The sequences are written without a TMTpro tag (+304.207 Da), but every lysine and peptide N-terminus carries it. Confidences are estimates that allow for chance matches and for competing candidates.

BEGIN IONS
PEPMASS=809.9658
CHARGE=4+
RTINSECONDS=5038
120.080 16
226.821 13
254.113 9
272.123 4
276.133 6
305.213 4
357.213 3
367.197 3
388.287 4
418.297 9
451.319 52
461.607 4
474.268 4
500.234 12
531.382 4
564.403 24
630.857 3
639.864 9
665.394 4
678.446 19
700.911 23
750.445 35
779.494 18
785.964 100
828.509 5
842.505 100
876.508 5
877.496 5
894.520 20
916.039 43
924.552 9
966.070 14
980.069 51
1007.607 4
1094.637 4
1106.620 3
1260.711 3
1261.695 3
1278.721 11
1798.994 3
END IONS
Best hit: LISASARPQTAVALFQPSSLDTNLK (99%)
Modified residues: only the fixed ones
Precursor mass error: -2.6 ppm
Explained intensity: 91%
Source protein: Uncharacterized protein (Bd3774, Q6MGZ1)
Location: 240-264
Fragment annotation:
  120.080 immonium F
  254.113 int(PSS-H2O)
  272.123 int(PSS)
  276.133 int(FQ)
  305.213 tag ion
  418.297 b1
  451.319 y1
  500.234 int(PSSLD)
  531.382 b2
  564.403 y2
  630.857 y9-H2O++
  639.864 y9++
  665.394 b10++
  678.446 y3
  700.911 b11++
  750.445 b12++
  779.494 y4
  785.964 b13++
  842.505 b14++
  876.508 y5-H2O
  877.496 y5-NH3
  894.520 y5
  916.039 b15++
  980.069 b16++
  1007.607 y6
  1094.637 y7
  1106.620 b19-H2O++
  1260.711 y9-H2O
  1261.695 y9-NH3
  1278.721 y9

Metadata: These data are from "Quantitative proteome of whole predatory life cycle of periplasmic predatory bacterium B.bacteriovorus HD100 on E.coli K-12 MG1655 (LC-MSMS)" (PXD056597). The biological source of the sample is Bdellovibrio bacteriovorus HD100. The sample: strain: HD100 and K-12 MG1655; material: cell pellet; genotype: wild type; medium: Ca/HEPES buffer. Digested with trypsin. Mass spectrometer: Orbitrap Fusion Lumos.